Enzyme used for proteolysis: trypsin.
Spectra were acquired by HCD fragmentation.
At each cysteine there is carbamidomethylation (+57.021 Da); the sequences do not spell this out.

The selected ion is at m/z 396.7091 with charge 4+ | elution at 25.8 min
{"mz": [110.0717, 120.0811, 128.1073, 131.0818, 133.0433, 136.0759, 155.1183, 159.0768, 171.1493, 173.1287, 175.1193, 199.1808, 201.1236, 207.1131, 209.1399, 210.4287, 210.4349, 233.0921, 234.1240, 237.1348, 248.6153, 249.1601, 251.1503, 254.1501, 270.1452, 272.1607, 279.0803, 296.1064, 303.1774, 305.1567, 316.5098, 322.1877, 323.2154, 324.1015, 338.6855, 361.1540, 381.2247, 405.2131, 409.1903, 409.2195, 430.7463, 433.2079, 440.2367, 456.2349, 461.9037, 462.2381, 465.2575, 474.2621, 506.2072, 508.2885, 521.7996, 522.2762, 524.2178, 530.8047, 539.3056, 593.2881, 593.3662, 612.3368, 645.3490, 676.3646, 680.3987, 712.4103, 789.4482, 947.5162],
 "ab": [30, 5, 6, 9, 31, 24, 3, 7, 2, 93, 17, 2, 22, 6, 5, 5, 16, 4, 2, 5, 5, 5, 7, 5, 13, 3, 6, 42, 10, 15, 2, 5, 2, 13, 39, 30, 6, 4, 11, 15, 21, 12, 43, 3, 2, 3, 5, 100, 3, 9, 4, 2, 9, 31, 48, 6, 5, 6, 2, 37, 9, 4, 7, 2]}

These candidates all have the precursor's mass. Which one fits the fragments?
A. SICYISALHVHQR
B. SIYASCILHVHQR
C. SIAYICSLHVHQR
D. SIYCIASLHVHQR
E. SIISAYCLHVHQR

Best fit: A
Count of matched b and y ions: 17 for A, 9 for B, 10 for C, 14 for D and 9 for E.

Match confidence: 99%
Fragment annotation: 474.26 y8^2 | 173.13 a2 | 539.31 y4 | 440.24 y3 | 296.11 CY-CO internal | 338.69 y5^2 | 676.36 y5 | 530.80 y9^2 | 133.04 immonium C(cam) | 361.15 b3 | 110.07 immonium H | 136.08 immonium Y | 201.12 b2 | 430.75 y7^2 | 175.12 y1 | 409.22 SALH internal | 324.10 CY internal | 303.18 y2 | 524.22 b4 | 131.08 SA-CO internal | 159.08 SA internal | 251.15 LH internal | 789.45 y6 | 612.34 y10^2 | 465.26 y8-H2O^2 | 322.19 ALH internal | 237.13 HV internal | 209.14 HV-CO internal | 254.15 ISA-H2O internal | 521.80 y9-H2O^2 | 506.21 b4-H2O | 272.16 ISA internal | 947.52 y8 | 522.28 y4-NH3 | 461.90 y11^3 | 316.51 y8^3